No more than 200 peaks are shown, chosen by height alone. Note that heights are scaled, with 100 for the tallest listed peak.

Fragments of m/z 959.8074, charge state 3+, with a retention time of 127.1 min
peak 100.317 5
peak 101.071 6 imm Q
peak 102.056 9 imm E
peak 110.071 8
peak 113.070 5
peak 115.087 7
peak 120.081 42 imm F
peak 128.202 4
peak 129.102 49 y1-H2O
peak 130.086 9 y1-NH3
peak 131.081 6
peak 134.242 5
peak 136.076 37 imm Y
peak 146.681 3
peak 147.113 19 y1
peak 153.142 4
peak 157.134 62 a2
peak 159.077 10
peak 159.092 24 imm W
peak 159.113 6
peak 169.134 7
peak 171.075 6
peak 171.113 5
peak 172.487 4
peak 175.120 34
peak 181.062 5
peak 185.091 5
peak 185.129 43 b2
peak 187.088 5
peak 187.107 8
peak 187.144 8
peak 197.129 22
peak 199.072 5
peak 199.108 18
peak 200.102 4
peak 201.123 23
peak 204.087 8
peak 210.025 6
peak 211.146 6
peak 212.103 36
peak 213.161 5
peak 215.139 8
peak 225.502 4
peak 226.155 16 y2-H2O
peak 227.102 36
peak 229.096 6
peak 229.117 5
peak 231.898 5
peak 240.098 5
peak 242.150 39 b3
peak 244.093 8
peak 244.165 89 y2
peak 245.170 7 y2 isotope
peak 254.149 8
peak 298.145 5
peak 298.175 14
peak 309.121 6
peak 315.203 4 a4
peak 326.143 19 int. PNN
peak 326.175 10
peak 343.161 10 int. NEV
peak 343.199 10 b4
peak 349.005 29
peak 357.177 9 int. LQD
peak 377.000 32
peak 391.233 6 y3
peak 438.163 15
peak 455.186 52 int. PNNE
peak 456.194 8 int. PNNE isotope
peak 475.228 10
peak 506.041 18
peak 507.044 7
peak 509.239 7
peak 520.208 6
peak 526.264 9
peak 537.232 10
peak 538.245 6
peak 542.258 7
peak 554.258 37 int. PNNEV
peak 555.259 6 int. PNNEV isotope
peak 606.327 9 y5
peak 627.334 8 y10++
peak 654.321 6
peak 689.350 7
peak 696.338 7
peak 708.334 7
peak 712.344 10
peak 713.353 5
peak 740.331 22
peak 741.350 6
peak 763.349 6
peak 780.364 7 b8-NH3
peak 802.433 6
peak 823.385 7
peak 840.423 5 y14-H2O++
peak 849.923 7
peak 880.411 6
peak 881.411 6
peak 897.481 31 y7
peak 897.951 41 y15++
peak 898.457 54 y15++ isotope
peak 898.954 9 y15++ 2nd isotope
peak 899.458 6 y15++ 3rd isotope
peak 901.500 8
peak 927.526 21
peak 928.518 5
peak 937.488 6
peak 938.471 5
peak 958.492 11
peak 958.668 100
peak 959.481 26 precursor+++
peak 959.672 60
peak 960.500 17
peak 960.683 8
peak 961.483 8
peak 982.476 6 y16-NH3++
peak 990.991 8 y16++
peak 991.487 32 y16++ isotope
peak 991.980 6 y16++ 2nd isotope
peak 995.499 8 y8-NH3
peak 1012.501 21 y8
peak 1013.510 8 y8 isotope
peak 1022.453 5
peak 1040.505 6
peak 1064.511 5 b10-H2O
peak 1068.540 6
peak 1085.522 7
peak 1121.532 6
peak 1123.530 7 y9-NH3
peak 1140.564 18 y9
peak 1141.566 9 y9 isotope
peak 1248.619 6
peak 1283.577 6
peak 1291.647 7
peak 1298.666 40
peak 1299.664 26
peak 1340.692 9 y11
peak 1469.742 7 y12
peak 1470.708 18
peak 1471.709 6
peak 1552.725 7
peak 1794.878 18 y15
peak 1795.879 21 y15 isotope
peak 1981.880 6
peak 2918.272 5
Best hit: ALGTPNNEVWPEVESLQDYKNTFPK via the M+1 peak
Est. probability: 60%
Also possible: ALGTPNN(deam)EVWPEVESLQDYKNTFPK (15%); ALGTPN(deam)NEVWPEVESLQDYKNTFPK (10%)

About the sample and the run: Material from Homo sapiens was analysed. The study identifies the protein content of purified human centrosomes. Two independently prepared centrosome fractions were analysed by nanoLC-MS/MS and their protein contents compared. Sample details: material: purified centrosomes; extract: centrosome fraction; method: nanoLC-MS/MS, Q Exactive. Enzyme: trypsin. Peptides were fragmented with HCD.